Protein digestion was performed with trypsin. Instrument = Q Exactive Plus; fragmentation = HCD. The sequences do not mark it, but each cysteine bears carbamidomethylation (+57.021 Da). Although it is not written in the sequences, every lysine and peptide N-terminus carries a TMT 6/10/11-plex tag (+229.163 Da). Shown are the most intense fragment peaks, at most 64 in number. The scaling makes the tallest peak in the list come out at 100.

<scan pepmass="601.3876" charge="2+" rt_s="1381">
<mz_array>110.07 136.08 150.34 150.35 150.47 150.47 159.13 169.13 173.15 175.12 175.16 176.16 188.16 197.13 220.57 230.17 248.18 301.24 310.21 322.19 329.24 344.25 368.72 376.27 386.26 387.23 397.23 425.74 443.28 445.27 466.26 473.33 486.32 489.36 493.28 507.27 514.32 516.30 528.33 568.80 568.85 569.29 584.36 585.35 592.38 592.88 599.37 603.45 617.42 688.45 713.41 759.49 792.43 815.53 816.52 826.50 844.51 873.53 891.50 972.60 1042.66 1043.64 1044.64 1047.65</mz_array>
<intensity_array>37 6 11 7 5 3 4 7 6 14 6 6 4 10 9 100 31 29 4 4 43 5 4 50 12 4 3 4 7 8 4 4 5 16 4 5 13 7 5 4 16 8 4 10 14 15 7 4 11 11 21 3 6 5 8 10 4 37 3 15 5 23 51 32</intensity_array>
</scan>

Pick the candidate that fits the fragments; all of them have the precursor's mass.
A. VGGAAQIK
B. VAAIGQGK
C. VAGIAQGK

A
Matching b and y ions: 14 for A, 4 for B and 4 for C.

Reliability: 99%
Fragment annotation: 230.17 -> intact tag | 376.27 -> y1 | 329.24 -> b1 | 873.53 -> y7 | 301.24 -> a1 | 713.41 -> b6 | 489.36 -> y2 | 592.88 -> prec-NH3(2+) | 592.38 -> prec-H2O(2+) | 514.32 -> b4 | 386.26 -> b2 | 688.45 -> y4 | 617.42 -> y3 | 826.50 -> b7 | 585.35 -> b5 | 816.52 -> y6 | 443.28 -> b3 | 486.32 -> a4 | 759.49 -> y5